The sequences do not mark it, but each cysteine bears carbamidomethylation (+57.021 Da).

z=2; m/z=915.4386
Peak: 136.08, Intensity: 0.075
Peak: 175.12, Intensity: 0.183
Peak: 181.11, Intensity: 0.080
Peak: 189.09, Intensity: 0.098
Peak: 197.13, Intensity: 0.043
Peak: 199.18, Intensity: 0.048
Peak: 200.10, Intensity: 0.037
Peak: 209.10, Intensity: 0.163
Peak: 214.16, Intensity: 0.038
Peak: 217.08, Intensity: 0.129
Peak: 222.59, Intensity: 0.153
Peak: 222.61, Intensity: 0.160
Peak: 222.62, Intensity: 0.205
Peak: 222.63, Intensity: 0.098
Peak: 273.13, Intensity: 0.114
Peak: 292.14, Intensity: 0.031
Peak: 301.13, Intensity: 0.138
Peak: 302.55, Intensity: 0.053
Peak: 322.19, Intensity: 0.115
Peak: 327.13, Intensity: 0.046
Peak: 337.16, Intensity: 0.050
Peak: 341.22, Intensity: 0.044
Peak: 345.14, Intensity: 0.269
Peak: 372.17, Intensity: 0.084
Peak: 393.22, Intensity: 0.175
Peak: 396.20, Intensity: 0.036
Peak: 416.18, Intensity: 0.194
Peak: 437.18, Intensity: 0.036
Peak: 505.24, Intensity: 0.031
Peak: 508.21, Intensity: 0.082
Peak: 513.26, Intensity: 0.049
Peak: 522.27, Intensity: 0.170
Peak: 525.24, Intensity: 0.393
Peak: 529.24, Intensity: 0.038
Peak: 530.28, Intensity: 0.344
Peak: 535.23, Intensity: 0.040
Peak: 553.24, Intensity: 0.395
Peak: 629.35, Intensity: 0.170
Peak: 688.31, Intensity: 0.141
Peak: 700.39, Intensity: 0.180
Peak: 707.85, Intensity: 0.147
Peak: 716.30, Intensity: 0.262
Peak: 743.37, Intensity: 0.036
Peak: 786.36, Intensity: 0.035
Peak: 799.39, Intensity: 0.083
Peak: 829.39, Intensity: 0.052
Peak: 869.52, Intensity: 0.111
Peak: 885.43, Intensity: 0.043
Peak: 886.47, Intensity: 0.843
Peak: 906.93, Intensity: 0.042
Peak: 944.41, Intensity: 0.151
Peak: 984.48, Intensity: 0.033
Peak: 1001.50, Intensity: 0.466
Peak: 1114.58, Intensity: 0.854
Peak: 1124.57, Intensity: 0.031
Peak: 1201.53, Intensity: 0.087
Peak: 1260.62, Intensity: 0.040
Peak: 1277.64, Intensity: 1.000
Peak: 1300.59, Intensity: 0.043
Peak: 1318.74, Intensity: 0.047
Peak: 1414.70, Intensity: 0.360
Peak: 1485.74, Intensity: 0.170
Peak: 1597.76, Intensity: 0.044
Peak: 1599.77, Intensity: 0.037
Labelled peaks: y1+ +R = 175.12, y2+ +F = 322.19, y3+ +A = 393.22, y4+ +H = 530.28, y5+ +V = 629.35, y6+ +A = 700.39, y7+ +W = 886.47, y8+ +D = 1001.50, y9+ +L = 1114.58, y10+ +Y = 1277.64, y11+ +H = 1414.70, y11++ = 707.85, y12+ +A = 1485.74, y12++ = 743.37, b2+ +SE = 217.08, b3+ +Q = 345.14, b4+ +A = 416.18, b5+ +H = 553.24, b6+ +Y = 716.30, b7+ +L = 829.39, b8+ +D = 944.41, b10+ +WA = 1201.53, b11+ +V = 1300.59, y4-NH3+ = 513.26, y8-NH3+ = 984.48, y10-NH3+ = 1260.62, b3-H2O+ = 327.13, b5-H2O+ = 535.23, a2+ = 189.09, a5+ = 525.24, a6+ = 688.31, prec-NH3++ = 906.93, internal AH-CO = 181.11, internal QA = 200.10, internal AH = 209.10, internal HY-CO = 273.13, internal HY = 301.13, internal QAH = 337.16, internal AHY = 372.17, internal HYLD = 529.24, immonium Y = 136.08
Top hit: SEQAHYLDWAVHAFR
Match confidence: 0.99
Modified residues: none; Molecular formula: C84H116N24O23; Calculated monoisotopic mass: 1828.8645 Da; Error: -1.0 ppm; Source protein: 5-methyltetrahydropteroyltriglutamate--homocysteine S-methyltransferase (KK1_005306, A0A151U067); Position in protein: 618-632; Neutral mass: 1828.863 Da; Stretches of unproven order: S1-E2

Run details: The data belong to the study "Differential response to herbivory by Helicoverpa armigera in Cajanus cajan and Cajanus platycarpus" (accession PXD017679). Derived from Cajanus cajan. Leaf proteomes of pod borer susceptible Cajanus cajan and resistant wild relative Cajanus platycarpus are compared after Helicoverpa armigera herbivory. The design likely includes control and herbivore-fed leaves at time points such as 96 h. Sample conditions: material: leaf. Protein cleavage by trypsin. Instrument of acquisition: Q Exactive HF.